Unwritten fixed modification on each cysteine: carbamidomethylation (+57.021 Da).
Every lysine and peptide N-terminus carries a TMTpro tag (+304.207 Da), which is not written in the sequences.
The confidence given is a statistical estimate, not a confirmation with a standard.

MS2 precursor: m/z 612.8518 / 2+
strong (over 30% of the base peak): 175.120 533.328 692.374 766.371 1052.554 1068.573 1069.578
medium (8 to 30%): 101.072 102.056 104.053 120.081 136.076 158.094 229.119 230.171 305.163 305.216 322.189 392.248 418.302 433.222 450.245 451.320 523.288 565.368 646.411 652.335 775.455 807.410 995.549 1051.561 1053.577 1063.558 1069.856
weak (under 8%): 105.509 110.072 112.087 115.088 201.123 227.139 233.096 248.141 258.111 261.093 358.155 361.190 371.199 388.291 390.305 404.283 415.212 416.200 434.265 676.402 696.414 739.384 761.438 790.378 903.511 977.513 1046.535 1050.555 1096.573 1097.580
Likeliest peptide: IDLEQFR
Conf.: 90%
Not ruled out: IDIEQFR, probability 5%
Leucine and isoleucine cannot be told apart here.
Elemental formula: C49[13C]7H90N12[15N]2O16; Theoretical neutral mass: 1223.6835 Da; Error: +4.5 ppm; Bond coverage: 6 of 6; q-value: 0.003; Neutral mass: 1223.689 Da
Interpreted peaks, taking the likeliest candidate: {"692.374": "y5", "533.328": "b2", "175.120": "y1", "450.245": "y3", "120.081": "imm. F", "775.455": "b4", "646.411": "b3", "305.216": "cleaved tag", "158.094": "y1-17", "807.410": "y6", "305.163": "y2-17", "102.056": "imm. E", "101.072": "imm. Q", "322.189": "y2", "418.302": "b1", "433.222": "y3-17", "790.378": "y6-17", "903.511": "b5", "390.305": "a1", "112.087": "imm. R-17"}

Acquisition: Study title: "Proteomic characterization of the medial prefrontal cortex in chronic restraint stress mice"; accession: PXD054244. Organism(s): Mus musculus. Conditions of this sample: material: medial prefrontal cortex. Digest: trypsin. What were the spectra measured on? Orbitrap Fusion Lumos.